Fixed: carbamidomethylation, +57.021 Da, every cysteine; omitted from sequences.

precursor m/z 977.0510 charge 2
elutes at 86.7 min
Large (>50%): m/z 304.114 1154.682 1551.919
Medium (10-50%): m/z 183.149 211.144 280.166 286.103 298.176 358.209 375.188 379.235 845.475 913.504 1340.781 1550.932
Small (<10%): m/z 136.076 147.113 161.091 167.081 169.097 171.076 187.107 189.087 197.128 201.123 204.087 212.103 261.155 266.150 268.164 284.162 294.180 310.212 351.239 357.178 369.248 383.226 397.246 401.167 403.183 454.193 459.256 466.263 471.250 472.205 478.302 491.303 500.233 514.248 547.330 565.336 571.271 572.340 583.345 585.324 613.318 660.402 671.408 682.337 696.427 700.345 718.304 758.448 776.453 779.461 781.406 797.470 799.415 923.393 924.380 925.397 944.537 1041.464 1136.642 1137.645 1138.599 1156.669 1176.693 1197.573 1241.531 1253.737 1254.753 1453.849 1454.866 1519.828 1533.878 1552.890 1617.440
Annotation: 147.11: y1 +K | 261.16: y2 +N | 358.21: y3 +P | 459.26: y4 +T | 572.34: y5 +L | 671.41: y6 +V | 758.45: y7 +S | 845.48: y8 +S | 944.54: y9 +V | 1154.68: y11 +PL | 1253.74: y12 +V | 1340.78: y13 +S | 1453.85: y14 +I | 1550.93: y15 +P | 189.09: b2 +TS | 304.11: b3 +D | 403.18: b4 +V | 500.23: b5 +P | 613.32: b6 +I | 700.35: b7 +S | 799.42: b8 +V | 1137.65: y11-NH3 | 1533.88: y15-NH3 | 171.08: b2-H2O | 286.10: b3-H2O | 682.34: b7-H2O | 781.41: b8-H2O | 161.09: a2 | 375.19: a4 | 585.32: a6 | 169.10: internal SV-H2O | 183.15: internal PI-CO | 187.11: internal SV | 197.13: internal VP | 201.12: internal IS | 211.14: internal PI | 212.10: internal PN | 266.15: internal SVP-H2O | 280.17: internal PIS-H2O | 284.16: internal SVP | 298.18: internal PIS | 310.21: internal VPI | 397.25: internal VPIS | 583.35: internal PLVSSV
Proposed peptide: TSDVPISVPLVSSVLTPNK - 99%
Modifications: none
Chemical formula: C87H149N21O29
Monoisotopic mass: 1952.0830 Da
Precursor mass error: +2.3 ppm
Backbone bonds with an ion: 16 of 18
Source protein: R3H domain-containing protein (SMACR_02707, A0A8S9A6S9)
Position in protein: 108-126
Organism: Sordaria macrospora

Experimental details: Sample from Sordaria macrospora. Experimental condition: strain: R19027 (wild type); genotype: wild type; genome: PRJNA391581; material: mycelium; time: 7 days; medium: BMM liquid medium; method: trypsin digestion, pH 8. Digestion protease: trypsin.